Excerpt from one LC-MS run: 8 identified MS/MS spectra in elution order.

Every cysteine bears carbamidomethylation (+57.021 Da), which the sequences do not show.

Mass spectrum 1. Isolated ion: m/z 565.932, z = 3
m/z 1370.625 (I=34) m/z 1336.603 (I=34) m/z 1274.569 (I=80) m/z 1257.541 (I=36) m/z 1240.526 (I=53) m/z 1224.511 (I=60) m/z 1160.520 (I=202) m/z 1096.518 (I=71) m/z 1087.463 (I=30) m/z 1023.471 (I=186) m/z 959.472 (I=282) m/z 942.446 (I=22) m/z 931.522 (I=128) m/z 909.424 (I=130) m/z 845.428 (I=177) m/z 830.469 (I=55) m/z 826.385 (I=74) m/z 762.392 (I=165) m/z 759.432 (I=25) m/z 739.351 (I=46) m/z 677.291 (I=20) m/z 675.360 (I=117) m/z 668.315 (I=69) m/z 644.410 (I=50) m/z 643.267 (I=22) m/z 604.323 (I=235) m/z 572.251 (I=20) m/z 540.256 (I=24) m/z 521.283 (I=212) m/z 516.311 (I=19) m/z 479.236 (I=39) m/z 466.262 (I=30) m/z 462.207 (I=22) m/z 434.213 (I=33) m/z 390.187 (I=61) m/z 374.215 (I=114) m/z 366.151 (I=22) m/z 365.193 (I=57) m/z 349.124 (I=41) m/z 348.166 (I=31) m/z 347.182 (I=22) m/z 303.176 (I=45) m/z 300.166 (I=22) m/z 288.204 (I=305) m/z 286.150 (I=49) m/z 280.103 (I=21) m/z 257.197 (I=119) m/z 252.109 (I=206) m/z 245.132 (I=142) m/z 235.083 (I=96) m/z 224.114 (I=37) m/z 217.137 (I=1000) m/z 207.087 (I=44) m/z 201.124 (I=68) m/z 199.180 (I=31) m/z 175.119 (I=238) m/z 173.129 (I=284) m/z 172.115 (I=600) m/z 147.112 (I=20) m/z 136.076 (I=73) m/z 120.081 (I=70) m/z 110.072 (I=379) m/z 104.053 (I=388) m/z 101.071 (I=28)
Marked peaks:
175.119 y1 +R
303.176 y2 +Q
374.215 y3 +A
521.283 y4 +F
668.315 y5 +M(ox)
739.351 y6 +A
826.385 y7 +S
1087.463 y9 +NM(ox)
1224.511 y10 +H
245.132 b2 +MI
286.150 y2-NH3
604.323 y5-CH4SO
675.360 y6-CH4SO
762.392 y7-CH4SO
909.424 y8-CH4SO
1023.471 y9-CH4SO
1160.520 y10-CH4SO
1274.569 y11-CH4SO
217.137 a2
365.193 internal INH
366.151 internal NHN
479.236 internal INHN
101.071 Q immonium
104.053 M immonium
110.072 H immonium
120.081 F immonium
Best hit: MIINHNM(ox)SAM(ox)FAQR
Assignment confidence: 99%
Calculated mass: 1694.7691 Da | Stretches of unproven order: M1-I2, I3-N4, N6-M7
Probable second peptide in the scan: SITADKIDIR [z=2] - b2 201.124, y2 288.204, y4 516.311, y5 644.410, y6 759.432, y7 830.469, y8 931.522

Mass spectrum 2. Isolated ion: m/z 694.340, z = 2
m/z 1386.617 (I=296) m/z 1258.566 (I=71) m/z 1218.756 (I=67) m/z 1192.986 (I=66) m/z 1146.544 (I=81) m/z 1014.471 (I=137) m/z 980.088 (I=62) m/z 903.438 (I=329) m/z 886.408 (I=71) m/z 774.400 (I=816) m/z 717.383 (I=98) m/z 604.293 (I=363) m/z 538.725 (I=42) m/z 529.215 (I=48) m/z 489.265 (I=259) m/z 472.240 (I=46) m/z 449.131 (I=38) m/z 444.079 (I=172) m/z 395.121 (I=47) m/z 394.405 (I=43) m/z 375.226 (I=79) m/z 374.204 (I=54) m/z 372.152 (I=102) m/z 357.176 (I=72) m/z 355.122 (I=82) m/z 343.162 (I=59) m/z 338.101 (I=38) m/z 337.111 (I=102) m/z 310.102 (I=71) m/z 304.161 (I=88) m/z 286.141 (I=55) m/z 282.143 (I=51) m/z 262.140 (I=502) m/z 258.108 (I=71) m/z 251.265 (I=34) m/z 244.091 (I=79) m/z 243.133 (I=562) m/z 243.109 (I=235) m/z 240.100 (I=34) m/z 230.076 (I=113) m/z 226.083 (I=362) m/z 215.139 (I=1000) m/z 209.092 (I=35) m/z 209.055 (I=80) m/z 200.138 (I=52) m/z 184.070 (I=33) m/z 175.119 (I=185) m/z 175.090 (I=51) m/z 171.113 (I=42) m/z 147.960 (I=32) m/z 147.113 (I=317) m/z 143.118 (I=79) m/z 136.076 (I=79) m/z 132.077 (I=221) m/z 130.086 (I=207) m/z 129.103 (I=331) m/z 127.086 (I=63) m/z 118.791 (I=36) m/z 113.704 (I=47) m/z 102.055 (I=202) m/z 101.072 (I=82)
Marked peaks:
147.113 y1 +K
262.140 y2 +D
375.226 y3 +I
489.265 y4 +N
604.293 y5 +D
717.383 y6 +L
774.400 y7 +G
903.438 y8 +E
243.133 b2 +IE
357.176 b3 +N
129.103 y1-H2O
130.086 y1-NH3
472.240 y4-NH3
886.408 y8-NH3
1014.471 y9-NH3
215.139 a2
143.118 internal GL-CO
171.113 internal GL
226.083 internal EN-H2O
230.076 internal DN
240.100 internal QE-H2O
243.109 internal NQ
244.091 internal EN
258.108 internal QE
286.141 internal GLD
343.162 internal LDN
372.152 internal ENQ
101.072 Q immonium
102.055 E immonium
Best hit: IENQEGLDNIDK
Assignment confidence: 99%
Calculated mass: 1386.6627 Da | Stretches of unproven order: I1-E2

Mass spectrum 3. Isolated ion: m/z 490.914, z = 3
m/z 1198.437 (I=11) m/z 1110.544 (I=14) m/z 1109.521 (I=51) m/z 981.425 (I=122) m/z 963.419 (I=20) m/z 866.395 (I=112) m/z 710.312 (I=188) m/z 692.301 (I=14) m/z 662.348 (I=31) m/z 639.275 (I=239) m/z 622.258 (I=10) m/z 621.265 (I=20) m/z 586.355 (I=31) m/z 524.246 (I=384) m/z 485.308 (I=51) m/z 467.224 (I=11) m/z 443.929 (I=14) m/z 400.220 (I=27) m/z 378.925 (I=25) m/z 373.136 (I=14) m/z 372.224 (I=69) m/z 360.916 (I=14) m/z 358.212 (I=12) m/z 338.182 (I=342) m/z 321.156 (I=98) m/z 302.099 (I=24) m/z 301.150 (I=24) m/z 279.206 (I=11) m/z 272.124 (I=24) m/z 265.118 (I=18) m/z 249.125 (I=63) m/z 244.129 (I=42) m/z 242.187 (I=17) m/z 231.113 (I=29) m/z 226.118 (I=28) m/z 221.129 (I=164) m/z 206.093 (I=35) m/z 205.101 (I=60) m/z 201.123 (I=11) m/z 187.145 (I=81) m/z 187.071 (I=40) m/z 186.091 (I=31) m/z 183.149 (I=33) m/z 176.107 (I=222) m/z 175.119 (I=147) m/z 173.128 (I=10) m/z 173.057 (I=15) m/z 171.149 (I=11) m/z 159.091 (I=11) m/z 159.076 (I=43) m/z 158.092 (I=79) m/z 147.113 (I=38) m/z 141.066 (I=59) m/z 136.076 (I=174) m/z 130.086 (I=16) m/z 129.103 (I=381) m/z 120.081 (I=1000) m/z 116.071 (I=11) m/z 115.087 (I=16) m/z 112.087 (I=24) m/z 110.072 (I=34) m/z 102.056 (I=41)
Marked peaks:
175.119 y1 +R
338.182 y2 +Y
467.224 y3 +E
524.246 y4 +G
639.275 y5 +D
710.312 y6 +A
866.395 y8 +GV
981.425 y9 +D
1109.521 y10 +K
249.125 b2 +FT
662.348 b6
158.092 y1-NH3
321.156 y2-NH3
621.265 y5-H2O
692.301 y6-H2O
963.419 y9-H2O
231.113 b2-H2O
221.129 a2
159.076 internal AD-CO
173.057 internal DG
187.071 internal AD
242.187 internal IK
244.129 internal KD
272.124 internal DGV
301.150 internal KDG
302.099 internal DGE
373.136 internal ADGE
400.220 internal KDGV
102.056 E immonium
112.087 R-NH3 immonium
120.081 F immonium
136.076 Y immonium
Best hit: FTIKDGVADGEYR
Assignment confidence: 99%
Calculated mass: 1469.7151 Da | Stretches of unproven order: F1-T2

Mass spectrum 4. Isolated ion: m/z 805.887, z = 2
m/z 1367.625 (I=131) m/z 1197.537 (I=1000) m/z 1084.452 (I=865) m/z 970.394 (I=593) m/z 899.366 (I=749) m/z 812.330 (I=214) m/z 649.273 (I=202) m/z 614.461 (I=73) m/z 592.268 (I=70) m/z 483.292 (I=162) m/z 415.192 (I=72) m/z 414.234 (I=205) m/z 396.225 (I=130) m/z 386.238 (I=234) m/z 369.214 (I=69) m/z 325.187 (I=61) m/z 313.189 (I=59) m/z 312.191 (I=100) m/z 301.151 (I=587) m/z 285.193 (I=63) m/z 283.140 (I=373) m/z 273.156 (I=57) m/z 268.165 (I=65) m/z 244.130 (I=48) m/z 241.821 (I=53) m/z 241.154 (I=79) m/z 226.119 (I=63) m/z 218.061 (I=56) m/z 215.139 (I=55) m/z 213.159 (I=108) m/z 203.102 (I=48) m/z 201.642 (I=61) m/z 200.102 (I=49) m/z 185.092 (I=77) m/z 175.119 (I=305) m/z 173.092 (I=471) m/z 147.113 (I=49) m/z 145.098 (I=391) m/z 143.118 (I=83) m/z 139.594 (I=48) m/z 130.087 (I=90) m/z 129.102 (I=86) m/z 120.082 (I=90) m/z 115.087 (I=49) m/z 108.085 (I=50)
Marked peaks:
175.119 y1 +R
649.273 y6
812.330 y7 +Y
899.366 y8 +S
970.394 y9 +A
1084.452 y10 +N
1197.537 y11 +I
1367.625 y13 +GI
173.092 b2 +TA
244.130 b3 +A
301.151 b4 +G
414.234 b5 +I
415.192 y4-NH3
226.119 b3-H2O
283.140 b4-H2O
396.225 b5-H2O
145.098 a2
273.156 a4
386.238 a5
200.102 internal AAG
218.061 internal GC
313.189 internal AAGI
Best hit: TAAGIINASYGCAGER
Assignment confidence: 99%
Calculated mass: 1609.7519 Da | Stretches of unproven order: T1-A2, G11-E15

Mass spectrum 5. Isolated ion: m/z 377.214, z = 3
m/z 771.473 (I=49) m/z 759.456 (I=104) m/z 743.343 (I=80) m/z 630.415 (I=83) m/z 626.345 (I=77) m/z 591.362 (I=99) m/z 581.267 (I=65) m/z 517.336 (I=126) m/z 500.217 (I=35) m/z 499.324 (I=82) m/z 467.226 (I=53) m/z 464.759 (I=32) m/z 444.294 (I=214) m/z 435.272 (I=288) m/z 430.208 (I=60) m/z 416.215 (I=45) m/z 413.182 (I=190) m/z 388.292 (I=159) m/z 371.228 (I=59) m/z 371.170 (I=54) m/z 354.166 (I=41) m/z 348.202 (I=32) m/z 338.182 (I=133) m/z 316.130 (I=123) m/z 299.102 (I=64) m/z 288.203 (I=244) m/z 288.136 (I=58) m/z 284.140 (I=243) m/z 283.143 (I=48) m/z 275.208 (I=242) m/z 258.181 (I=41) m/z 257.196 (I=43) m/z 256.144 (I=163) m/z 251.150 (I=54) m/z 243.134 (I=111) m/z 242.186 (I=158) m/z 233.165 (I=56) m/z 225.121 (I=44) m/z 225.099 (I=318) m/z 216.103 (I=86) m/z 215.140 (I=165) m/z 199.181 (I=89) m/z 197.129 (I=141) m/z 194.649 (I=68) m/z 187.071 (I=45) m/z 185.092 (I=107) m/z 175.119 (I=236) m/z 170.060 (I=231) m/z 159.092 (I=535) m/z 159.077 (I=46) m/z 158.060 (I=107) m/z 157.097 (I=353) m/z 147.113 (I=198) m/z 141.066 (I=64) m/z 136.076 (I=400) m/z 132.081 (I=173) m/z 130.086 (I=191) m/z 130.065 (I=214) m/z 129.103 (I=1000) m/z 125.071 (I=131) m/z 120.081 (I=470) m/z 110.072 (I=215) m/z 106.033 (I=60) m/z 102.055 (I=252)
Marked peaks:
147.113 y1 +K
275.208 y2 +K
388.292 y3 +L
194.649 y3++
517.336 y4 +E
630.415 y5 +I
759.456 y6 +E
348.202 y8+++ +PW
185.092 b2 +SP
371.170 b3 +W
500.217 b4 +E
129.103 y1-H2O
130.086 y1-NH3
257.196 y2-H2O
258.181 y2-NH3
499.324 y4-H2O
371.228 y6-H2O++
464.759 y7-NH3++
157.097 a2
413.182 internal PWE
102.055 E immonium
159.092 W immonium
Best hit: SPWEIELKK
Assignment confidence: 99%
Calculated mass: 1128.6179 Da | Stretches of unproven order: none

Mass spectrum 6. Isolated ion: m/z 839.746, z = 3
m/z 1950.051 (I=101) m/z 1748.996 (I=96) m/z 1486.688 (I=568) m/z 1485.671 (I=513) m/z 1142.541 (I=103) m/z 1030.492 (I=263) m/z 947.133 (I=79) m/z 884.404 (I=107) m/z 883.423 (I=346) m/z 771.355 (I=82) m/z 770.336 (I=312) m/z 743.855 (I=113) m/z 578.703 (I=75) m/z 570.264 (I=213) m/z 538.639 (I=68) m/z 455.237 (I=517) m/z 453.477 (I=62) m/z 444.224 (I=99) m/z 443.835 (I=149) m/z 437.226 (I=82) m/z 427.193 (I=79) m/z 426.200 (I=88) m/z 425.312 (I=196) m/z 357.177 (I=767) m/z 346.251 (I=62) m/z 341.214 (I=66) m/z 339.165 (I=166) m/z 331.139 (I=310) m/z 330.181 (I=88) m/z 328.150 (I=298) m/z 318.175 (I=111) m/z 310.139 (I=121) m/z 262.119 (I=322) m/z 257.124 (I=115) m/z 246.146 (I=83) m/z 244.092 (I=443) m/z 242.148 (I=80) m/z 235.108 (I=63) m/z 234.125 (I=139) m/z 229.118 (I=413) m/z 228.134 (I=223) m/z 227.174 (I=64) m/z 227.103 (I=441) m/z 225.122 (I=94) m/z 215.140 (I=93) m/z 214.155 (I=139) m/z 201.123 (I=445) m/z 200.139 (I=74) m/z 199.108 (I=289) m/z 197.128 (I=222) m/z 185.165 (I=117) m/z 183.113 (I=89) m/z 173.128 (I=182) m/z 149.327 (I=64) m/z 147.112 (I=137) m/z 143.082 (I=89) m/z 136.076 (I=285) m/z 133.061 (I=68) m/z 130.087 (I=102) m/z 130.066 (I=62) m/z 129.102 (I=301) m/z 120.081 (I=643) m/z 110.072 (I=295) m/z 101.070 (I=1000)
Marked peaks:
147.112 y1 +K
318.175 y3 +GN
455.237 y4 +H
570.264 y5 +D
770.336 y7 +AE
883.423 y8 +L
1030.492 y9 +F
1485.671 y13
229.118 b2 +ID
357.177 b3 +Q
129.102 y1-H2O
130.087 y1-NH3
437.226 y4-H2O
339.165 b3-H2O
201.123 a2
310.139 internal TPE-H2O
328.150 internal TPE
101.070 Q immonium
110.072 H immonium
120.081 F immonium
Best hit: IDQINFSLTPETQFLAEDHGNK
Assignment confidence: 90%
Calculated mass: 2516.2183 Da | Stretches of unproven order: I1-D2, I4-T9, P10-Q13, A16-E17, G20-N21

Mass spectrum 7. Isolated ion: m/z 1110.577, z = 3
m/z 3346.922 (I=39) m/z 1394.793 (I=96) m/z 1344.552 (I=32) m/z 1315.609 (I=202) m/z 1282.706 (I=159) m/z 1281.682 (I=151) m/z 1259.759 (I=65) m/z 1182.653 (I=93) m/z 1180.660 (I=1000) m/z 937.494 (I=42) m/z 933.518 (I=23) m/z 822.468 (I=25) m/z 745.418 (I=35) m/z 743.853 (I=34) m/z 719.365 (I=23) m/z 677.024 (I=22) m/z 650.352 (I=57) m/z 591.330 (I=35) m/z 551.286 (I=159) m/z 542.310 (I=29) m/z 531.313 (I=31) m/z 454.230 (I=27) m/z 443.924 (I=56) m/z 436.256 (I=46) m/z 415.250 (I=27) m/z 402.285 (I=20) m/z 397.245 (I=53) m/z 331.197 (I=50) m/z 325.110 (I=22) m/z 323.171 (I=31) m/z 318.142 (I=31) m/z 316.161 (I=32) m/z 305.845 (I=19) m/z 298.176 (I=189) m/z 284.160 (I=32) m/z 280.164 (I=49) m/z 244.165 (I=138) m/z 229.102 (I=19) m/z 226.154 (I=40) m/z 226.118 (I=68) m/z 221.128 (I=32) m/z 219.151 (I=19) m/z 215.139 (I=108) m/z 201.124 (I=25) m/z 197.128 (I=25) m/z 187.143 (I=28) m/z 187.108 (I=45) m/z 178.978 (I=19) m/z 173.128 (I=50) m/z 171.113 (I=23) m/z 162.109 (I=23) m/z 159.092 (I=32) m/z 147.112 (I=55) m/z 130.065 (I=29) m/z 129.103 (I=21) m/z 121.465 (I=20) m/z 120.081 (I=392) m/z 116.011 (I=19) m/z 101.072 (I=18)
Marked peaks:
147.112 y1 +K
244.165 y2 +P
331.197 y3 +S
531.313 y5 +SL
745.418 y7 +DV
542.310 y10++ +PQI
1180.660 y11 +P
1281.682 y12 +T
1394.793 y13 +L
215.139 b2 +IT
415.250 b4 +TV
1315.609 b13
129.103 y1-H2O
226.154 y2-H2O
197.128 b2-H2O
298.176 b3-H2O
397.245 b4-H2O
187.143 a2
171.113 internal VA
173.128 internal TV-CO
187.108 internal VS
201.124 internal TV
226.118 internal PQ
323.171 internal PPQ
436.256 internal PPQI
454.230 internal PQID
650.352 internal PPQIDV
101.072 Q immonium
120.081 F immonium
Best hit: ITTVANDNAEANTSTFVSVLTPPQIDVSLSPK
Assignment confidence: 90%
Calculated mass: 3328.7038 Da | Stretches of unproven order: I1-T2, T3-V4, A5-T13, S14-V19, P23-I25, D26-V27, S28-L29

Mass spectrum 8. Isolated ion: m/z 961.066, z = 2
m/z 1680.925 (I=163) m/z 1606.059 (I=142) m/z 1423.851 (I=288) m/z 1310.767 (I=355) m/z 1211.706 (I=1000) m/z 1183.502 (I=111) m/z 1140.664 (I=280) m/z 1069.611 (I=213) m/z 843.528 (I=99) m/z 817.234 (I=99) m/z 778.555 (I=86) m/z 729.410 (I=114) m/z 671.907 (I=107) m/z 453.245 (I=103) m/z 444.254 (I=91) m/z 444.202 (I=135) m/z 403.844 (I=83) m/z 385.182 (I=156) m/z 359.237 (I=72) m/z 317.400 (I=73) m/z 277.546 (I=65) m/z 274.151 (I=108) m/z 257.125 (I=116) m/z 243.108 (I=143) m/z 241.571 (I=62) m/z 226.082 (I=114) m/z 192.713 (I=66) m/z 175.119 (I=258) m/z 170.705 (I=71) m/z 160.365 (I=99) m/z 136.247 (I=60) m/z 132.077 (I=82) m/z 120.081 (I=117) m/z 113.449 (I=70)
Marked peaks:
175.119 y1 +R
359.237 y3 +AI
729.410 y7
1140.664 y11
1211.706 y12 +A
1310.767 y13 +V
1423.851 y14 +L
257.125 b3 +AAN
385.182 b4 +Q
243.108 internal NQ
Best hit: AANQILVAANLIGAIEAIR
Assignment confidence: 90%
Calculated mass: 1920.1156 Da | Stretches of unproven order: A1-N3, A9-I12, G13-E16, A17-I18

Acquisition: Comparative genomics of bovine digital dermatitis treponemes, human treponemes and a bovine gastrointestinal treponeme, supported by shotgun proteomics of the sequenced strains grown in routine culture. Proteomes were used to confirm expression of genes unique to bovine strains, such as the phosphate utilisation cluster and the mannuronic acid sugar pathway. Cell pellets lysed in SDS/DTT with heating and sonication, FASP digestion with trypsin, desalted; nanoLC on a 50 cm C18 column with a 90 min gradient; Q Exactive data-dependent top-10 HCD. Recorded for this sample: material: cell pellet. Cleaved with trypsin. MS instrument: Q Exactive.